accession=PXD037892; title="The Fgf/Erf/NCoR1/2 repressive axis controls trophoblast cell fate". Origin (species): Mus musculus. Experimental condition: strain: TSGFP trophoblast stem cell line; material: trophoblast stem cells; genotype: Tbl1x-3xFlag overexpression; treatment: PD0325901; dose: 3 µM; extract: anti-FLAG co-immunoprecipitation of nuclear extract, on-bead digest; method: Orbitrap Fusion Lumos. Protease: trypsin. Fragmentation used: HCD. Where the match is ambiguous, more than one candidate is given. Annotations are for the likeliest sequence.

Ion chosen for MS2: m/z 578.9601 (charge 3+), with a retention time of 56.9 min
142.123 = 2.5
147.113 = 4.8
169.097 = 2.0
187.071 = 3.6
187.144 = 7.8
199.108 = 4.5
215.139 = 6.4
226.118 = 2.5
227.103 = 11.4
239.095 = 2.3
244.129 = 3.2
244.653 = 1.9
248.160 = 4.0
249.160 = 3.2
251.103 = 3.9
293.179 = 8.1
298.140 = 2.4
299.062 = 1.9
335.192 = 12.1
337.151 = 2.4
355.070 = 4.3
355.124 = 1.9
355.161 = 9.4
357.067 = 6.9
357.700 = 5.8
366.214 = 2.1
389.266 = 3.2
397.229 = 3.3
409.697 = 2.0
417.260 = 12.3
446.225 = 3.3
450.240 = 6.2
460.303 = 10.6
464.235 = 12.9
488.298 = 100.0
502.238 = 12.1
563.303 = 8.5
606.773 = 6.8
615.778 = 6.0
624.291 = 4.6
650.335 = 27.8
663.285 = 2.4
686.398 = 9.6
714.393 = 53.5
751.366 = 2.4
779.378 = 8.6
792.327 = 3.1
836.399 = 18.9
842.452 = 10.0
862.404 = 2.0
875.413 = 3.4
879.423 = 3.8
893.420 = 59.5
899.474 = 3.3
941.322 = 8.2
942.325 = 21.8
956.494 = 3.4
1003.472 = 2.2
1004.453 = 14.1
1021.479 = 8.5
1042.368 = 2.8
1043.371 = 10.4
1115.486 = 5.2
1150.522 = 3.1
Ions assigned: y1 +K at 147.113, y2 +T at 248.160, y3 +S at 335.192, y4 +E at 464.235, y5 +V at 563.303, y6 +S at 650.335, y7 +E at 779.378, y8 +G at 836.399, y9 +G at 893.420, y10 +Q at 1021.479, y11 +E at 1150.522, y12^2 +P at 624.291, b3 +RFI at 417.260, b4 +A at 488.298, b4^2 at 244.653, b5^2 +P at 293.179, b6 +E at 714.393, b6^2 at 357.700, b7 +Q at 842.452, b8 +G at 899.474, b8^2 at 450.240, b9 +G at 956.494, y4-H2O at 446.225, y8-H2O^2 at 409.697, y9-H2O at 875.413, y10-H2O at 1003.472, y10-NH3 at 1004.453, y10-H2O^2 at 502.238, y12-NH3^2 at 615.778, a3 at 389.266, a4 at 460.303, a6 at 686.398, internal-AP at 169.097, internal-GE at 187.071, internal-PE-CO at 199.108, internal-PE at 227.103, internal-APE at 298.140, internal-PEQ-H2O at 337.151, internal-PEQ at 355.161
Peptide matches:
* RFIAPEQGGESVESTK, secure, 99%
Chemical formula: C74H119N21O27
Calculated mass: 1733.8584 Da
Error: +0.0 ppm
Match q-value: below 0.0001
Species: Mus musculus
Observed mass: 1733.858 Da
Looks chimeric with: LTC[+45.9877]EEEEEK/2 at m/z 578.23, with b2 at 215.139, y5 at 663.285, y6 at 792.327, y7 at 941.322, y8 at 1042.368